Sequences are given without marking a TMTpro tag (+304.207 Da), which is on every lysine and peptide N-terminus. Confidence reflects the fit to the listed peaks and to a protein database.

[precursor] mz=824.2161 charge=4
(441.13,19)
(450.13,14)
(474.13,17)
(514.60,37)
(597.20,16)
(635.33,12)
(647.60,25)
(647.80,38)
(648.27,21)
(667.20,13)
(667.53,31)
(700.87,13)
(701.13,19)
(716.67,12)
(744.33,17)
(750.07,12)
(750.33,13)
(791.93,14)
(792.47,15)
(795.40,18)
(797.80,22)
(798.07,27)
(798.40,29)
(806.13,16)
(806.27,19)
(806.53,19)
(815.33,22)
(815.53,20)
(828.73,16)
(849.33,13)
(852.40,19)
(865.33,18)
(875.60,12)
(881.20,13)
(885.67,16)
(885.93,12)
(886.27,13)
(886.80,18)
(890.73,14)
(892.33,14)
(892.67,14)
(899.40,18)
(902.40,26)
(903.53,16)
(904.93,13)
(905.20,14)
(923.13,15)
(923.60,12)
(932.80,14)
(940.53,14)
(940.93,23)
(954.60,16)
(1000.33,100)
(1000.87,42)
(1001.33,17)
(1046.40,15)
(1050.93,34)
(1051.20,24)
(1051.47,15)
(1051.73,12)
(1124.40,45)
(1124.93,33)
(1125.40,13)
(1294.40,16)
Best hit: TGTAYTFFTPNNIKQVSDLISVLR
Posterior probability: 99%
Chemical formula: C138[13C]14H243N33[15N]4O43
Precursor mass error: +1.1 ppm
Bonds covered: 8 of 23
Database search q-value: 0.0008
Protein's organism: Homo sapiens
Order taken from the database: T1-A4, Y5-T6, P10-V16, D18-I20, S21-R24
Annotation: 474.13 = y4, 635.33 = b4, 647.80 = b9(2+), 667.53 = y15(3+), 798.40 = b5 or y7-NH3, 815.33 = y7, 899.40 = b6, 902.40 = y8, 903.53 = y8 13C, 1000.33 = y15(2+), 1046.40 = b7, 1050.93 = y16(2+), 1124.40 = y17(2+), 1294.40 = b9

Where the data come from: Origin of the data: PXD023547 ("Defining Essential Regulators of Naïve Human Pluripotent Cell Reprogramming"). Sample source (organism): Homo sapiens. Sample details: material: pluripotent stem cell chromatin; extract: anti-PCGF3+5 chromatin immunoprecipitation (RIME). Cleaved with trypsin. Peptides were fragmented with CID and the spectra were recorded on Orbitrap Fusion Lumos. Fragment m/z values are accurate only to about 0.5.